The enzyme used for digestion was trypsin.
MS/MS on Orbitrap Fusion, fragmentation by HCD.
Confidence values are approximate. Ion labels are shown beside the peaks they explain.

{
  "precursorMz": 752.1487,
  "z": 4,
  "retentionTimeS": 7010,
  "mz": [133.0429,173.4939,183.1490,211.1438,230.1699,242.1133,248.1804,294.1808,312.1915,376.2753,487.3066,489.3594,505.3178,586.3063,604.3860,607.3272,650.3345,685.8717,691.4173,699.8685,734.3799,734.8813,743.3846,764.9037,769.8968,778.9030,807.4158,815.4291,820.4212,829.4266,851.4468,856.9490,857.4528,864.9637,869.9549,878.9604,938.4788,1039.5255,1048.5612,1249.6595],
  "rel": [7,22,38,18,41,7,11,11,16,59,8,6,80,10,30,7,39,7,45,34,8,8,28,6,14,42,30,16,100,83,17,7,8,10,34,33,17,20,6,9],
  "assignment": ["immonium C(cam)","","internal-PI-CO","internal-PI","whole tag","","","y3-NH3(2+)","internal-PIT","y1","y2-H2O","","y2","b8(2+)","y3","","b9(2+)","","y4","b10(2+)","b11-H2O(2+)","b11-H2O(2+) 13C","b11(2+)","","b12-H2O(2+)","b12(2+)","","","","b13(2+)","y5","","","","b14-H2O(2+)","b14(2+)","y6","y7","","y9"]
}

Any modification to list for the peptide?
Yes; a TMT 6/10/11-plex tag on the N-terminus, carbamidomethylation on C19 and a TMT 6/10/11-plex tag on K23.

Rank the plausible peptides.
1) [TMT6plex]-ETSRPNWAQVSATVPITSC[Carbamidomethyl]SVEK[TMT6plex] (prob. 99%)

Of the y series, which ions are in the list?
y1, y2, y3, y4, y5, y6, y7 and y9.